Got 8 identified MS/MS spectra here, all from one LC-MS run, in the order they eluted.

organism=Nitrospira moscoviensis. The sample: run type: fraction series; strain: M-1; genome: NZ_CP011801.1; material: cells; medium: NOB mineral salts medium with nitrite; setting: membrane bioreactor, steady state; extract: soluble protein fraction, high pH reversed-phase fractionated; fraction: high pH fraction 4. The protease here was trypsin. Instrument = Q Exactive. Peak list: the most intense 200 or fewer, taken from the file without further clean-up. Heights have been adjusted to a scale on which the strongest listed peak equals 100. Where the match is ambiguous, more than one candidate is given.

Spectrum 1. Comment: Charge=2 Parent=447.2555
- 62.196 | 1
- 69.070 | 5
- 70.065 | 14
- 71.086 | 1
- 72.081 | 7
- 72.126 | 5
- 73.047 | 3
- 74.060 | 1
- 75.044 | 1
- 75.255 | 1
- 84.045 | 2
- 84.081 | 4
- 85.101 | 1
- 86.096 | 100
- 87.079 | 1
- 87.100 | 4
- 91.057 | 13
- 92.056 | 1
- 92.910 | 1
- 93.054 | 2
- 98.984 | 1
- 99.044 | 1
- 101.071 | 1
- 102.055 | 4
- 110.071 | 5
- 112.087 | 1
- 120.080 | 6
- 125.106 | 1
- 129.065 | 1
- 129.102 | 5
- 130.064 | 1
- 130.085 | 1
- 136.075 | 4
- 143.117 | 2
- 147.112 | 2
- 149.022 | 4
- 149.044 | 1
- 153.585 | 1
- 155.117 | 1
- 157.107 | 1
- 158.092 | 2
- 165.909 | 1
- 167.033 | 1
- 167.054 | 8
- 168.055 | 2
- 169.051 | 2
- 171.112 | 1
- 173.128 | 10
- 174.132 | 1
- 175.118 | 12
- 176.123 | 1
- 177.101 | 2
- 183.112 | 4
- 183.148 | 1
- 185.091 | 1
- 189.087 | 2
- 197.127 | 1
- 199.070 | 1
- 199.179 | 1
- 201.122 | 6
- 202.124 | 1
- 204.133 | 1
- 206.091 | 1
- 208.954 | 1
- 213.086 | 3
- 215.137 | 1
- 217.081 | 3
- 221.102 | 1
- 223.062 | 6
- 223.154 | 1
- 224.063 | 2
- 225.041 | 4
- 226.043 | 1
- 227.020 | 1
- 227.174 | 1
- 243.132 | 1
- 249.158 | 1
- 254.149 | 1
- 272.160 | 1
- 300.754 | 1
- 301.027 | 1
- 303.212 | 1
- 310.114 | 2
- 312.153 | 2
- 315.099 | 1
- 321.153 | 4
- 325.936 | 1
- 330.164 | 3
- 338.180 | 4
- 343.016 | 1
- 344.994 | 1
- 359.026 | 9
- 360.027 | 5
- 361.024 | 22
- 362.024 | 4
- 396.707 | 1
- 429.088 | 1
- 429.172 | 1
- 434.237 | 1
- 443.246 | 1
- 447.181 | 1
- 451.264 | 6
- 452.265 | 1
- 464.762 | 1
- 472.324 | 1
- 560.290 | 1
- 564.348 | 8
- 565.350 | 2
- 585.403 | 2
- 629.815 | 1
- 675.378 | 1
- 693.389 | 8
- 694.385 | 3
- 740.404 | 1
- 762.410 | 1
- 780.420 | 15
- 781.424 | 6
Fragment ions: y1 at 175.118 | y2 at 338.180 | y3 at 451.264 | y4 at 564.348 | y5 at 693.389 | y6 at 780.420 | b2 at 201.122 | b3 at 330.164 | b4 at 443.246 | y1-H2O at 157.107 | y1-NH3 at 158.092 | y2-NH3 at 321.153 | y3-NH3 at 434.237 | y5-H2O at 675.378 | y6-H2O at 762.410 | b2-H2O at 183.112 | b3-H2O at 312.153 | a2 at 173.128 | internal SE-CO at 189.087 | internal SE-H2O at 199.070 | internal IL-CO at 199.179 | internal EI-CO at 215.137 | internal SE at 217.081 | internal IL at 227.174 | internal EI at 243.132 | immonium E-H2O at 84.045 | immonium L/I at 86.096 | immonium E at 102.055 | immonium R-NH3 at 112.087 | immonium Y at 136.075 | immonium L/I M+1 at 87.100 | a2 M+1 at 174.132 | y1 M+1 at 176.123 | b2 M+1 at 202.124 | y3 M+1 at 452.265 | y4 M+1 at 565.350 | y6 M+1 at 781.424
Potential peptides:
1) ISEILYR (confidence 99%)
Mass error: -6.0 ppm
Matched intensity: 54%

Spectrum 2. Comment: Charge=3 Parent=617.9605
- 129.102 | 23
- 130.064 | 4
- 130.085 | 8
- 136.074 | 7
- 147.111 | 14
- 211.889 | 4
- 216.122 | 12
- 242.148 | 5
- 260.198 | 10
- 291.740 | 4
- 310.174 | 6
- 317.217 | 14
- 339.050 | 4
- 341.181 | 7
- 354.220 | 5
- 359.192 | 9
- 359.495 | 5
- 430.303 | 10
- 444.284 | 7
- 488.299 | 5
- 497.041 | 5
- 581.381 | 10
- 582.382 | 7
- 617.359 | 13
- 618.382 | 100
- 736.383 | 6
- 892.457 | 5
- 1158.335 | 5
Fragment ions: y1 at 147.111 | y2 at 310.174 | y6 at 736.383 | b2 at 242.148 | y1-H2O at 129.102 | y1-NH3 at 130.085 | immonium Y at 136.074
Potential peptides:
1) IQGEHHNWNPDTIYK (confidence 90%)
Mass error: -5.6 ppm
Matched intensity: 22%

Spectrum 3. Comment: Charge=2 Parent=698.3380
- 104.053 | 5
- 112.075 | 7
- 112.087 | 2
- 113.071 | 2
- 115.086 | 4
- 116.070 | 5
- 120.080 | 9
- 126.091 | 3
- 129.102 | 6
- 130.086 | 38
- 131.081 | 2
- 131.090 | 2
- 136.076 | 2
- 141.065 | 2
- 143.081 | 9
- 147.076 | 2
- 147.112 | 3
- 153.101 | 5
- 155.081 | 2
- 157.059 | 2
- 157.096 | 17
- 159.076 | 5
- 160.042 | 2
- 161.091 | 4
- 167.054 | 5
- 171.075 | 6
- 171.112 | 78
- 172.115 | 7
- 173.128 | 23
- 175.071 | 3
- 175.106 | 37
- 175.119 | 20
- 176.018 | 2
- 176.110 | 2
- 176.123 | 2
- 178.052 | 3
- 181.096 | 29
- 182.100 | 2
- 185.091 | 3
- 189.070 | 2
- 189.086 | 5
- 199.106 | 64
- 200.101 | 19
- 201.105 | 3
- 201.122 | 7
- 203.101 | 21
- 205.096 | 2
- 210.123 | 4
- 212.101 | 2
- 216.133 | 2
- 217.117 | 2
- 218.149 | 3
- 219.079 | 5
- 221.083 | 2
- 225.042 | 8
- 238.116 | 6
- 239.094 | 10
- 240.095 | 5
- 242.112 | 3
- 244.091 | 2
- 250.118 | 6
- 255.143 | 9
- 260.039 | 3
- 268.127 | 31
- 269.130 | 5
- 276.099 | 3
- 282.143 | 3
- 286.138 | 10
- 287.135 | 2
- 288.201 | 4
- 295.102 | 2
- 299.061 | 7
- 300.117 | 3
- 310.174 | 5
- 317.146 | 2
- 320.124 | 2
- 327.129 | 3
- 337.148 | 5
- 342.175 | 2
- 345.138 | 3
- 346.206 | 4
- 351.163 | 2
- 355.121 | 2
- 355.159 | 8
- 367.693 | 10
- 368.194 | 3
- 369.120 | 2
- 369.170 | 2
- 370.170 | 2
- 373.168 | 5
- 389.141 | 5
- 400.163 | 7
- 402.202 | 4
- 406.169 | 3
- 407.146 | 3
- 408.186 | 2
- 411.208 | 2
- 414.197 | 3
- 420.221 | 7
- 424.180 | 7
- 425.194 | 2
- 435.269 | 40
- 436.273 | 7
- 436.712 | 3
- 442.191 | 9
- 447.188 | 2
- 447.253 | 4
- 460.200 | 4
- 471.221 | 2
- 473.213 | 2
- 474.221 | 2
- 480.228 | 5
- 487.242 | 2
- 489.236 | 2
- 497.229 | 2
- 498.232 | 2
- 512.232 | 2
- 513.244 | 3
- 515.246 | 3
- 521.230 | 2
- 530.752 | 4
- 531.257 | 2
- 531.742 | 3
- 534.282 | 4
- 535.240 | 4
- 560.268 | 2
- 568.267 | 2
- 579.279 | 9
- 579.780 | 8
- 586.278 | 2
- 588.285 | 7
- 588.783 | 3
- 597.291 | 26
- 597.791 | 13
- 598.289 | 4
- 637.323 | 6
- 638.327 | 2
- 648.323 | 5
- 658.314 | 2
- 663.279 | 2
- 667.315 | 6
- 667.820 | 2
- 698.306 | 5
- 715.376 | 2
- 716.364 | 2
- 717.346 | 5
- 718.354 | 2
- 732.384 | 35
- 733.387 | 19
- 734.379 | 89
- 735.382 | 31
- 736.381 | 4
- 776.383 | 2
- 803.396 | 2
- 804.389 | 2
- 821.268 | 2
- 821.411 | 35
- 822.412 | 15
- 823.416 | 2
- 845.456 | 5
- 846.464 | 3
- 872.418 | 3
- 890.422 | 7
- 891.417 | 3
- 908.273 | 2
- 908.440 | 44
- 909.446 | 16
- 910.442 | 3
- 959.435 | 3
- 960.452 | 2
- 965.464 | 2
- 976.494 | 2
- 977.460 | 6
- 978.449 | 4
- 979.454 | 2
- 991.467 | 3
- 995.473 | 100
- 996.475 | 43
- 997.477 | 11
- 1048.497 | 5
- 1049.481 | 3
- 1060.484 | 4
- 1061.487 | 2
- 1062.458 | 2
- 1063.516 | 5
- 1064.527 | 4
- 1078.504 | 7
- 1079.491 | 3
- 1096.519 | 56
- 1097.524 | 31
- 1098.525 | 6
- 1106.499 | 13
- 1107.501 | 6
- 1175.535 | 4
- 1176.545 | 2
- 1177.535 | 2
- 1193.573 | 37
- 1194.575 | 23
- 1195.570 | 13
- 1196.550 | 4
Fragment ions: y1 at 175.119 | y2 at 288.201 | y3 at 435.269 | y5 at 637.323 | y6 at 734.379 | y6 2+ at 367.693 | y7 at 821.411 | y7 2+ at 411.208 | y8 at 908.440 | y9 at 995.473 | y10 at 1096.519 | y11 at 1193.573 | y11 2+ at 597.291 | b2 at 203.101 | y6-H2O at 716.364 | y6-NH3 at 717.346 | y7-H2O at 803.396 | y7-NH3 at 804.389 | y7-H2O 2+ at 402.202 | y9-H2O at 977.460 | y9-NH3 at 978.449 | y9-H2O 2+ at 489.236 | y10-H2O at 1078.504 | y10-NH3 at 1079.491 | y11-H2O 2+ at 588.285 | b2-H2O at 185.091 | b3-H2O at 282.143 | a2 at 175.106 | internal SS-CO at 147.076 | internal SS-H2O at 157.059 | internal TS-CO at 161.091 | internal TS-H2O at 171.075 | internal TP-CO at 171.112 | internal SS at 175.071 | internal TP-H2O at 181.096 | internal TS at 189.086 | internal TP at 199.106 | internal PTS-H2O at 268.127 | internal PTS at 286.138 | internal PSD at 300.117 | internal PTSS at 373.168 | internal PSDF at 447.188 | internal PTSSS at 460.200 | internal PSDFI at 560.268 | immonium R-NH3 at 112.087 | immonium F at 120.080 | internal TP-CO M+1 at 172.115 | a2 M+1 at 176.110 | y1 M+1 at 176.123 | internal TP-H2O M+1 at 182.100 | internal PTS-H2O M+1 at 269.130 | y6 2+ M+1 at 368.194 | y3 M+1 at 436.273 | y11-H2O 2+ M+1 at 588.783 | y11 2+ M+1 at 597.791 | y11 2+ M+2 at 598.289 | y5 M+1 at 638.327 | y6-NH3 M+1 at 718.354 | y6 M+1 at 735.382 | y6 M+2 at 736.381 | y7 M+1 at 822.412 | y7 M+2 at 823.416 | y8 M+1 at 909.446 | y8 M+2 at 910.442 | y9-NH3 M+1 at 979.454 | y9 M+1 at 996.475 | y9 M+2 at 997.477 | y10 M+1 at 1097.524 | y10 M+2 at 1098.525
Potential peptides:
1) TTPTSSSPSDFIR (confidence 99%)
Mass error: -4.5 ppm
Matched intensity: 62%
Likely also present: AAGMSMIPTSTGAAK, charge 2, m/z 697.34; its peaks: b2 at 143.081 | y1 at 147.112 | b3 at 200.101 | y2 at 218.149 | y4 at 346.206 | y5 at 447.253 | y6 at 534.282 | y8 at 732.384 | y12 at 1194.575

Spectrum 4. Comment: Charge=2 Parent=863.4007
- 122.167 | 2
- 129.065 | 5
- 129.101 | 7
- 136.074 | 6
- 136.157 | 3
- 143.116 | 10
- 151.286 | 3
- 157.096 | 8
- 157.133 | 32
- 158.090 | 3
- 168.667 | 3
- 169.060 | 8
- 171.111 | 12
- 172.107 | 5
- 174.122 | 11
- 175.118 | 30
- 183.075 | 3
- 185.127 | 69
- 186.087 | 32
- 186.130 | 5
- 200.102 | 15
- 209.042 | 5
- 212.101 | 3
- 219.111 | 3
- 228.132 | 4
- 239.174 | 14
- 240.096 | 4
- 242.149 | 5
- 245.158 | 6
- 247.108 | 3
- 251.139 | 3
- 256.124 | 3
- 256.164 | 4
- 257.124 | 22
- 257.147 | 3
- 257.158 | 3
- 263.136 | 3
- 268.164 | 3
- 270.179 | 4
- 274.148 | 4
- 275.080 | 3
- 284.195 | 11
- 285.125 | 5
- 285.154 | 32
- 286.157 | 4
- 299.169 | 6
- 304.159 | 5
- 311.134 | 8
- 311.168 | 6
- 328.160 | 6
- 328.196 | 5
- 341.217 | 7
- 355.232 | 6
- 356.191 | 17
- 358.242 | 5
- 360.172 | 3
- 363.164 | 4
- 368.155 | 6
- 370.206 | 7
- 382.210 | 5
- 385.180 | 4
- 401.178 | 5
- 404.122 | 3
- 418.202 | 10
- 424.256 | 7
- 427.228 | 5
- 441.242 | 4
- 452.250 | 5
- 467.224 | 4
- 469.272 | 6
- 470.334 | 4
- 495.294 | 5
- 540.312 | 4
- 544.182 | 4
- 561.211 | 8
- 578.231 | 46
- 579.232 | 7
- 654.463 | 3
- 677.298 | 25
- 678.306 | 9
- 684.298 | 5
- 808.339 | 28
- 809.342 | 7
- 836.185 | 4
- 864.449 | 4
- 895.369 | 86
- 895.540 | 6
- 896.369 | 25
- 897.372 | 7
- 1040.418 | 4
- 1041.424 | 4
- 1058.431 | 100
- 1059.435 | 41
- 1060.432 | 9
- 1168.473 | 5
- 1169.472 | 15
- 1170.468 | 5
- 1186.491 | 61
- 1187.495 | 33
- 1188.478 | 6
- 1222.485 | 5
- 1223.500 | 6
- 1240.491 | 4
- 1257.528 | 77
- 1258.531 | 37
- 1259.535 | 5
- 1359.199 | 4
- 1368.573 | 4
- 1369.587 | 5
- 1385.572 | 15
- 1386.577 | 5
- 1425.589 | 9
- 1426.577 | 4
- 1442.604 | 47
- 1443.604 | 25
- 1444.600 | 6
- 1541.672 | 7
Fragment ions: y1 at 175.118 | y2 at 304.159 | y3 at 418.202 | y4 at 578.231 | y5 at 677.298 | y6 at 808.339 | y7 at 895.369 | y8 at 1058.431 | y9 at 1186.491 | y10 at 1257.528 | y11 at 1385.572 | y12 at 1442.604 | y13 at 1541.672 | b2 at 185.127 | b3 at 284.195 | b4 at 341.217 | b5 at 469.272 | b6 at 540.312 | y1-NH3 at 158.090 | y3-NH3 at 401.178 | y8-H2O at 1040.418 | y9-H2O at 1168.473 | y9-NH3 at 1169.472 | y10-NH3 at 1240.491 | y12-NH3 at 1425.589 | b5-NH3 at 452.250 | a2 at 157.133 | internal VG-CO at 129.101 | internal AV-CO at 143.116 | internal VG at 157.096 | internal AV at 171.111 | internal QA-CO at 172.107 | internal GQ at 186.087 | internal QA at 200.102 | internal AVG at 228.132 | internal GQA at 257.124 | internal C[+57.0215]N at 275.080 | internal VGQ at 285.154 | internal QAQ at 328.160 | internal AVGQ at 356.191 | internal AQY at 363.164 | internal GQAQ at 385.180 | internal C[+57.0215]NE at 404.122 | immonium Y at 136.074 | b2 M+1 at 186.130 | internal VGQ M+1 at 286.157 | y4 M+1 at 579.232 | y5 M+1 at 678.306 | y6 M+1 at 809.342 | y7 M+1 at 896.369 | y7 M+2 at 897.372 | y8-H2O M+1 at 1041.424 | y8 M+1 at 1059.435 | y8 M+2 at 1060.432 | y9-NH3 M+1 at 1170.468 | y9 M+1 at 1187.495 | y10 M+1 at 1258.531 | y10 M+2 at 1259.535 | y11 M+1 at 1386.577 | y12 M+1 at 1443.604 | y12 M+2 at 1444.600
Potential peptides:
1) LAVGQAQYSMVC[+57.0215]NER (confidence 99%)
Mass error: -6.1 ppm
Matched intensity: 81%

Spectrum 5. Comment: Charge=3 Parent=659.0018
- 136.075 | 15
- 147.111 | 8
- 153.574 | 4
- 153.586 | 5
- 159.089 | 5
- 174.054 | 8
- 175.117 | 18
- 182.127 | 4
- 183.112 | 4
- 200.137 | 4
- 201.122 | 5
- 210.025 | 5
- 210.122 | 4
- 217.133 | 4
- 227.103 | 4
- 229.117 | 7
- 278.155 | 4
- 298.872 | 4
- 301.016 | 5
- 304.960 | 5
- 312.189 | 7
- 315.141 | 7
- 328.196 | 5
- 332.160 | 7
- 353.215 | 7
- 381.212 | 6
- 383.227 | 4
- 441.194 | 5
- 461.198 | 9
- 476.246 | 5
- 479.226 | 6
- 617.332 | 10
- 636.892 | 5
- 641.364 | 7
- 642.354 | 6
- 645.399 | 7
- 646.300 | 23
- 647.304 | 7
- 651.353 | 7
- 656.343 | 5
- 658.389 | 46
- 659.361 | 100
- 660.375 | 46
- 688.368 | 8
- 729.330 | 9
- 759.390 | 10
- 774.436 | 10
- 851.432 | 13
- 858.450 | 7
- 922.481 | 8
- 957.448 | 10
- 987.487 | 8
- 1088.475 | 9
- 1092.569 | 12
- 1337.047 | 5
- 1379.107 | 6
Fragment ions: y1 at 175.117 | y6 at 645.399 | y7 at 774.436 | b6 at 729.330 | b8 at 957.448 | b8 2+ at 479.226 | b9 at 1088.475 | y16-NH3 2+ at 922.481
Potential peptides:
1) NRNTQDIDMIELATGKR (confidence 90%)
Mass error: -5.9 ppm
Matched intensity: 13%

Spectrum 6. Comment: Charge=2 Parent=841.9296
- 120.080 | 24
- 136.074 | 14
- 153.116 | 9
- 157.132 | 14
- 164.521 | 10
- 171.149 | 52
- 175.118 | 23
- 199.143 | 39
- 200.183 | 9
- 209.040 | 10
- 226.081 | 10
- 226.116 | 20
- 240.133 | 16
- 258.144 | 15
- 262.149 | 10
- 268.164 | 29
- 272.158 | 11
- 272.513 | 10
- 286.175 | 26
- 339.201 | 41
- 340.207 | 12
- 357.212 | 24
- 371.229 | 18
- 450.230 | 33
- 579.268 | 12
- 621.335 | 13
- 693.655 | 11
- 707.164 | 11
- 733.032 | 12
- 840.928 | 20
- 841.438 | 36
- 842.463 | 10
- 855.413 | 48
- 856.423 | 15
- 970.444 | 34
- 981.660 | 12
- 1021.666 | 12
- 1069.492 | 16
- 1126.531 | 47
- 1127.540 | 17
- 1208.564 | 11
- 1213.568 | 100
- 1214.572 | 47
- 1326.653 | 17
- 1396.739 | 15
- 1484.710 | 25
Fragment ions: y1 at 175.118 | y2 at 262.149 | y4 at 450.230 | y5 at 579.268 | y7 at 855.413 | y8 at 970.444 | y9 at 1069.492 | y10 at 1126.531 | y11 at 1213.568 | y12 at 1326.653 | y14 at 1484.710 | b2 at 199.143 | b3 at 286.175 | b4 at 357.212 | b3-H2O at 268.164 | b4-H2O at 339.201 | a2 at 171.149 | internal VSA-H2O at 240.133 | internal VSA at 258.144 | internal SAI at 272.158 | internal VSAI at 371.229 | immonium Y at 136.074 | b4-H2O M+1 at 340.207 | y7 M+1 at 856.423 | y10 M+1 at 1127.540 | y11 M+1 at 1214.572
Potential peptides:
1) VVSAISGVDYLESTSR (confidence 99%)
Mass error: -4.5 ppm
Matched intensity: 73%

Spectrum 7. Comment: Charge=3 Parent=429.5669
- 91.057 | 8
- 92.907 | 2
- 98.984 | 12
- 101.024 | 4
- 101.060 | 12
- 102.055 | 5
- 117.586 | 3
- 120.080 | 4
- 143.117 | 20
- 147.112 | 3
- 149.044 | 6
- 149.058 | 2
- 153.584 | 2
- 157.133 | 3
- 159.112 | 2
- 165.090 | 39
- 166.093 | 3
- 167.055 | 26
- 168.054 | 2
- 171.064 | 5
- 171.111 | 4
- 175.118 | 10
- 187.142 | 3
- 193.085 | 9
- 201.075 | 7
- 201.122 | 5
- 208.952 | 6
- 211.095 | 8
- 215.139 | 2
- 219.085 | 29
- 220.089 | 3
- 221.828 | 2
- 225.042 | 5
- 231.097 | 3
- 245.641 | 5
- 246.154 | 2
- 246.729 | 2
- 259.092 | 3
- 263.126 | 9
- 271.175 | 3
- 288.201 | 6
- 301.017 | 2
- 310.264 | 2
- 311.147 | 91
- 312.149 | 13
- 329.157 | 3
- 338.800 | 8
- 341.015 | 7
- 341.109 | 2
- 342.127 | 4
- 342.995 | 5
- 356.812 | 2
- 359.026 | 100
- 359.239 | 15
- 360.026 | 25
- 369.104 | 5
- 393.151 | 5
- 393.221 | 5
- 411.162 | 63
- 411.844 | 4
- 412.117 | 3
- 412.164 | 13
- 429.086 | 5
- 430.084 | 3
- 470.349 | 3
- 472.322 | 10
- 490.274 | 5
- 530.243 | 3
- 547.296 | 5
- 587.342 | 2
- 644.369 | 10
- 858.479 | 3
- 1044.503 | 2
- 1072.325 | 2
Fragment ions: y1 at 175.118 | y2 at 288.201 | y3 at 359.239 | y4 at 472.322 | y5 at 587.342 | y6 at 644.369 | b2 at 171.111 | b5 at 530.243 | y2-NH3 at 271.175 | a2 at 143.117 | immonium E at 102.055
Potential peptides:
1) GIEETLGDLALR (confidence 90%)
Mass error: -6.9 ppm
Matched intensity: 12%

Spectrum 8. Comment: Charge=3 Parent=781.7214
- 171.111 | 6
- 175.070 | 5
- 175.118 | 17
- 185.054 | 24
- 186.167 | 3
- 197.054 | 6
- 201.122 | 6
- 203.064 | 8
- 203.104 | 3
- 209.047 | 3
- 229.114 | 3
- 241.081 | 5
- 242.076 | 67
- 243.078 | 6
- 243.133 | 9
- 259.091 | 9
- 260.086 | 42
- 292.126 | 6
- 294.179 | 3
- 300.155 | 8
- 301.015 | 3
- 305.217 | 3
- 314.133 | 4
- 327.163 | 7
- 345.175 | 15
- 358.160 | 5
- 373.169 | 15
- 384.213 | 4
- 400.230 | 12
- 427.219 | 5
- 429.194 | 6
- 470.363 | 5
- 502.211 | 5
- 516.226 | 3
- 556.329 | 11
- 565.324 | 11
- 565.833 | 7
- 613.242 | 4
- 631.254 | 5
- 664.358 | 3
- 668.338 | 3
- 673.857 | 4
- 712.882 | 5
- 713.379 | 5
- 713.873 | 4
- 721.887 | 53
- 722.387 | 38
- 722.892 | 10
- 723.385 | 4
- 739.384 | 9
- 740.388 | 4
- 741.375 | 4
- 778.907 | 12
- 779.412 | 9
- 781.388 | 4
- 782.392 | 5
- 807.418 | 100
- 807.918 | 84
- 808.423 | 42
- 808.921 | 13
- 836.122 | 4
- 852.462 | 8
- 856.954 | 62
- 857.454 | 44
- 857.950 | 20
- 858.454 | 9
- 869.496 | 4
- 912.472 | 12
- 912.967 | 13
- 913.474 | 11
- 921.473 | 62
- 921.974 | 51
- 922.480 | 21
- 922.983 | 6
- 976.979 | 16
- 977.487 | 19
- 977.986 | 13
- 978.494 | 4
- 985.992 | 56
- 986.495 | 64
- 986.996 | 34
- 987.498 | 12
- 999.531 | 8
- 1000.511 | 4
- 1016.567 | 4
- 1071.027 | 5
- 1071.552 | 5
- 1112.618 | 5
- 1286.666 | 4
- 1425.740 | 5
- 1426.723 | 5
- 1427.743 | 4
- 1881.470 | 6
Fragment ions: y1 at 175.118 | y3 at 400.230 | y4 at 556.329 | y7 at 869.496 | y8 at 1016.567 | y9 2+ at 565.324 | y12 2+ at 721.887 | y13 2+ at 778.907 | y14 2+ at 807.418 | y15 2+ at 856.954 | y16 2+ at 921.473 | y17 2+ at 985.992 | b2 at 203.064 | b3 at 260.086 | b4 at 373.169 | b5 at 502.211 | b6 at 631.254 | y5-NH3 at 668.338 | y6-NH3 at 739.384 | y7-NH3 at 852.462 | y8-NH3 at 999.531 | y9-NH3 at 1112.618 | y11-H2O 2+ at 664.358 | y12-NH3 at 1425.740 | y12-H2O 2+ at 712.882 | y12-NH3 2+ at 713.379 | y16-H2O 2+ at 912.472 | b2-H2O at 185.054 | b3-H2O at 242.076 | b6-H2O at 613.242 | a2 at 175.070 | a4 at 345.175 | internal GL at 171.111 | internal EE-H2O at 241.081 | internal LE at 243.133 | internal EE at 259.091 | internal GLE at 300.155 | internal PSE at 314.133 | internal EEV at 358.160 | internal PSEL at 427.219 | internal GLEE at 429.194 | b3-H2O M+1 at 243.078 | y12 2+ M+1 at 722.387 | y12 2+ M+2 at 722.892 | y6-NH3 M+1 at 740.388 | y13 2+ M+1 at 779.412 | y14 2+ M+1 at 807.918 | y14 2+ M+2 at 808.423 | y14 2+ M+3 at 808.921 | y15 2+ M+1 at 857.454 | y15 2+ M+2 at 857.950 | y15 2+ M+3 at 858.454 | y16-H2O 2+ M+1 at 912.967 | y16-H2O 2+ M+2 at 913.474 | y16 2+ M+1 at 921.974 | y16 2+ M+2 at 922.480 | y16 2+ M+3 at 922.983 | y17 2+ M+1 at 986.495 | y17 2+ M+2 at 986.996 | y17 2+ M+3 at 987.498
Potential peptides:
1) DSGLEEVGNPSELFLAERPQR (confidence 99%)
Mass error: -3.4 ppm
Matched intensity: 87%